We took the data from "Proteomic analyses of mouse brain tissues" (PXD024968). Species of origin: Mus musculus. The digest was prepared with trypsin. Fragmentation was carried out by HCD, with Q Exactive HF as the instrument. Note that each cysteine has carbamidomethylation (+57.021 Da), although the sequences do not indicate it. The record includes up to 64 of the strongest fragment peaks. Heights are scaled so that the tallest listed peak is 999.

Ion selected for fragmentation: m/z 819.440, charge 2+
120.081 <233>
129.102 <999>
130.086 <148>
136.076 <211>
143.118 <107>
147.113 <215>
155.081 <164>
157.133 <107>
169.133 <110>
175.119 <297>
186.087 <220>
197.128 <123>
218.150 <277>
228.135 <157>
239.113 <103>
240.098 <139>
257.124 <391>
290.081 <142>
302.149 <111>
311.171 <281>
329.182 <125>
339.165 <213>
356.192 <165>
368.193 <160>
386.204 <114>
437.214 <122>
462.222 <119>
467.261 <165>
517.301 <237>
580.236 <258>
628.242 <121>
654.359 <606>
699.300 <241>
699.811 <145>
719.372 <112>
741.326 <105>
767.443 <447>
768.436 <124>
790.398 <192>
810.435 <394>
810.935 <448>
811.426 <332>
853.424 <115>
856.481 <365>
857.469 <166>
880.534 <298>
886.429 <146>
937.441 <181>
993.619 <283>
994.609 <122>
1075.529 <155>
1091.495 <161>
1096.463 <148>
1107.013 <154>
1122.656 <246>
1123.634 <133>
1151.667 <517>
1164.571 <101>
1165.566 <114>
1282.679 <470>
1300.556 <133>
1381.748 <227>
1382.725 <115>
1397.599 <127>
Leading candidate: QGAVCELLIHGLEAK
Confidence: 0.99
Modified residues: only the fixed ones; Formula: C71H120N20O22S; Monoisotopic mass: 1636.8607 Da; Share of listed intensity explained: 53%; Bond coverage: 11 of 14; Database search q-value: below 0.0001; From protein: Obscurin (Obscn, A2AAJ9); Position in protein: 5065-5079; Taxon: Mus musculus; Measured neutral mass: 1636.865 Da; Order taken from the database: Q1-G2, G11-E13
Marked peaks:
120.081 <233> "?"
129.102 <999> "y1-H2O"
130.086 <148> "y1-NH3"
136.076 <211> "?"
143.118 <107> "?"
147.113 <215> "y1"
155.081 <164> "?"
157.133 <107> "?"
169.133 <110> "?"
175.119 <297> "?"
186.087 <220> "b2"
197.128 <123> "?"
218.150 <277> "y2"
228.135 <157> "GAV internal"
239.113 <103> "b3-H2O"
240.098 <139> "b3-NH3"
257.124 <391> "b3"
290.081 <142> "CE internal"
302.149 <111> "?"
311.171 <281> "?"
329.182 <125> "y3-H2O"
339.165 <213> "b4-NH3"
356.192 <165> "b4"
368.193 <160> "?"
386.204 <114> "?"
437.214 <122> "HGLE internal"
462.222 <119> "?"
467.261 <165> "?"
517.301 <237> "y5"
580.236 <258> "?"
628.242 <121> "b6-NH3"
654.359 <606> "y6"
699.300 <241> "?"
699.811 <145> "?"
719.372 <112> "?"
741.326 <105> "b7-NH3"
767.443 <447> "y7"
768.436 <124> "?"
790.398 <192> "?"
810.435 <394> "precursor-H2O^2+"
810.935 <448> "precursor-NH3^2+"
811.426 <332> "?"
853.424 <115> "b8-H2O"
856.481 <365> "?"
857.469 <166> "?"
880.534 <298> "y8"
886.429 <146> "?"
937.441 <181> "?"
993.619 <283> "y9"
994.609 <122> "?"
1075.529 <155> "?"
1091.495 <161> "?"
1096.463 <148> "?"
1107.013 <154> "?"
1122.656 <246> "y10"
1123.634 <133> "?"
1151.667 <517> "?"
1164.571 <101> "?"
1165.566 <114> "?"
1282.679 <470> "y11"
1300.556 <133> "?"
1381.748 <227> "y12"
1382.725 <115> "?"
1397.599 <127> "?"